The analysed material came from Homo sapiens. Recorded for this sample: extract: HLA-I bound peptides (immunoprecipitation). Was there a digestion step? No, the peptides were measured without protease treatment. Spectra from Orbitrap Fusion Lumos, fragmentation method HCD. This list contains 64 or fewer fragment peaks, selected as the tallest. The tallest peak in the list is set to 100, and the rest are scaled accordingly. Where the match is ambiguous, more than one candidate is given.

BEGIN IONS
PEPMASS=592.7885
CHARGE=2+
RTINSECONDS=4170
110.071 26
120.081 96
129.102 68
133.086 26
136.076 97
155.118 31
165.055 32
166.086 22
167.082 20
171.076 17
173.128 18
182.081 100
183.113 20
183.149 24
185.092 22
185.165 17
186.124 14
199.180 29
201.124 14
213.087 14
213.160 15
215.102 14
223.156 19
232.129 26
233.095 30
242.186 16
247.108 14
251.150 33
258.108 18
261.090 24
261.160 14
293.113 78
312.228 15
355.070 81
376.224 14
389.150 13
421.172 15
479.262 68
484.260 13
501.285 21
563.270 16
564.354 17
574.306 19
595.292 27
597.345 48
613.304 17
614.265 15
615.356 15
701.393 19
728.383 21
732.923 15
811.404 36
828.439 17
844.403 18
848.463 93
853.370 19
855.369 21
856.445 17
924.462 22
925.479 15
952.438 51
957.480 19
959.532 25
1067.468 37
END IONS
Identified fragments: 182.081: y1, 811.404: y6, 261.090: b2, 615.356: b5, 293.113: y2-H2O, 421.172: y3-H2O, 484.260: b4-H2O, 597.345: b5-H2O, 728.383: b6-H2O, 856.445: b7-H2O, 233.095: a2, 389.150: internal MQE, 501.285: internal KIMQ, 136.076: imm(Y)
Interpretation: EMIKIMQEY
Estimated confidence: 99%
Lower-ranked matches: nothing close
Molecular formula: C52H85N11O16S2
Calculated mass: 1183.5617 Da
Error: +0.6 ppm
Taxon: Homo sapiens
Precursor neutral mass: 1183.562 Da